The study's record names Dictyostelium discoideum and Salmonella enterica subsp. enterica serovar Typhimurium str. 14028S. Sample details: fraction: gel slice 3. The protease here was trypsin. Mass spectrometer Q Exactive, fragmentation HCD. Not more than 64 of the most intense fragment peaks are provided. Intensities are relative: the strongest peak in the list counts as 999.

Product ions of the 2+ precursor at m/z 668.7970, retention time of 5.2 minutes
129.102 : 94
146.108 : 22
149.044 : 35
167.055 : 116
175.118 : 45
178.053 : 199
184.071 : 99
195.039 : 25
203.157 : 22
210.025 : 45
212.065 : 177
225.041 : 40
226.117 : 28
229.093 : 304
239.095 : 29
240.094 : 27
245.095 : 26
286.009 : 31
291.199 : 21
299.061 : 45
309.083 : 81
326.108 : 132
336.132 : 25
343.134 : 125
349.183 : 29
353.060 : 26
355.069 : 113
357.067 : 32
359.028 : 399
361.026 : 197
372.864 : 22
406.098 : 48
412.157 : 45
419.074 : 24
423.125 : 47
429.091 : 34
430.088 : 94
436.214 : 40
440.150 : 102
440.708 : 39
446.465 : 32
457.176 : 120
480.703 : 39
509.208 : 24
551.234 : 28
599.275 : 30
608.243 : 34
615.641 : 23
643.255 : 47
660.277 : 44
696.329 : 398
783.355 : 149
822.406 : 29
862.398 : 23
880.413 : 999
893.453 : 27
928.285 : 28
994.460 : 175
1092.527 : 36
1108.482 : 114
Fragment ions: 175.118 -> y(1), 349.183 -> y(3), 436.214 -> y(4), 599.275 -> y(5), 696.329 -> y(6), 783.355 -> y(7), 880.413 -> y(8), 440.708 -> y(8)++, 994.460 -> y(9), 229.093 -> b(2), 343.134 -> b(3), 457.176 -> b(4), 862.398 -> y(8)-H2O, 212.065 -> b(2)-NH3, 326.108 -> b(3)-NH3, 440.150 -> b(4)-NH3, 660.277 -> p-NH3++
Top hit: NNNNPSPYSSSR
Certainty: very strong
PTMs: none; Molecular formula: C53H81N19O22; Theoretical neutral mass: 1335.5804 Da; Bond coverage: 9 of 11; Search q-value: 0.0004; Neutral mass: 1335.579 Da